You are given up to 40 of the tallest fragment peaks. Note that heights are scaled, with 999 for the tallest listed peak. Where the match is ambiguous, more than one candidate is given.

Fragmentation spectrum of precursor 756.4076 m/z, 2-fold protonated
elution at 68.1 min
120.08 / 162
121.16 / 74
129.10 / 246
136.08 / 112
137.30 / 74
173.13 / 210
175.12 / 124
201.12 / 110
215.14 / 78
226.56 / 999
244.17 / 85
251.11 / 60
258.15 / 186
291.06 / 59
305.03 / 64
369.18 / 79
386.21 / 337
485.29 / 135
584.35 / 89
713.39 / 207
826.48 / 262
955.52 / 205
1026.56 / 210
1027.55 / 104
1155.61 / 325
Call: SLGVEAELEVVPGGR (99%)
Elemental formula: C65H110N18O23
Error: +1.0 ppm
Backbone bonds with an ion: 11 of 14
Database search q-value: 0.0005
From protein: Uncharacterized protein (FOMPIDRAFT_63286, S8EGC0)
Measured neutral mass: 1510.801 Da
Residues whose order the peaks leave open: S1-L2, P12-G14
Peak assignments: a2 = 173.13, y1 = 175.12, b2 = 201.12, b3 = 258.15, y4-NH3 = 369.18, y4 = 386.21, y5 = 485.29, y6 = 584.35, y7 = 713.39, y8 = 826.48, y9 = 955.52, y10 = 1026.56, b10 = 1027.55, y11 = 1155.61

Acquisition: The sample is from Fomitopsis pinicola. Protein digestion was performed with trypsin. Recorded on Orbitrap Exploris 480.